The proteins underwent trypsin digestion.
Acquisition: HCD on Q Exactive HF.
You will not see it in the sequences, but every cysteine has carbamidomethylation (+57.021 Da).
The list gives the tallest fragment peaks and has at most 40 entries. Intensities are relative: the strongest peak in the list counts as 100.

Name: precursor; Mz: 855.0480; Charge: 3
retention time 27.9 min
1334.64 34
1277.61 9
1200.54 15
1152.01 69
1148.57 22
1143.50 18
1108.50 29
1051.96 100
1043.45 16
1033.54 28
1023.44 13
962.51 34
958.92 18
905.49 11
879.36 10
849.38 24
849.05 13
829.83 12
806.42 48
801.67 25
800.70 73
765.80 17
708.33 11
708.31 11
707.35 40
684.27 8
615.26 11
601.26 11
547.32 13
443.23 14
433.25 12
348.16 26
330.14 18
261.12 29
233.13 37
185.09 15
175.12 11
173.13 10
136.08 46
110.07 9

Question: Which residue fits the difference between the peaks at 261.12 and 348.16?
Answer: The spacing comes out at 87.04. That corresponds to serine (S), residue mass 87.03.

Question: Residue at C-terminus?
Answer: The residue is arginine (R).

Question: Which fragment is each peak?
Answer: {"y1 +R": 175.12, "y5": 547.32, "y6 +C": 707.35, "y7 +V": 806.42, "y8 +V": 905.49, "y9 +G": 962.51, "y10 +A": 1033.54, "y11 +D": 1148.57, "y12 +E": 1277.61, "y13 +G": 1334.64, "y18^2": 958.92, "y19^2 +E": 1023.44, "y20^2 +G": 1051.96, "y21^2 +I": 1108.50, "y22^2 +S": 1152.01, "y23^2 +P": 1200.54, "y23^3": 800.70, "b2 +YP": 261.12, "b3 +S": 348.16, "b11^2": 615.26, "b14^2 +GED": 765.80, "b16^2 +AG": 829.83, "b17^2 +V": 879.36, "y20-NH3^2": 1043.45, "y22-NH3^2": 1143.50, "b3-H2O": 330.14, "b4-H2O": 443.23, "a2": 233.13, "p-H2O^3": 849.05, "p-NH3^3": 849.38, "internal PS": 185.09, "H immonium": 110.07, "Y immonium": 136.08}

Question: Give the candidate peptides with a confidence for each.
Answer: YPSIGENNCGHGEDAGVVCSATIR - 99%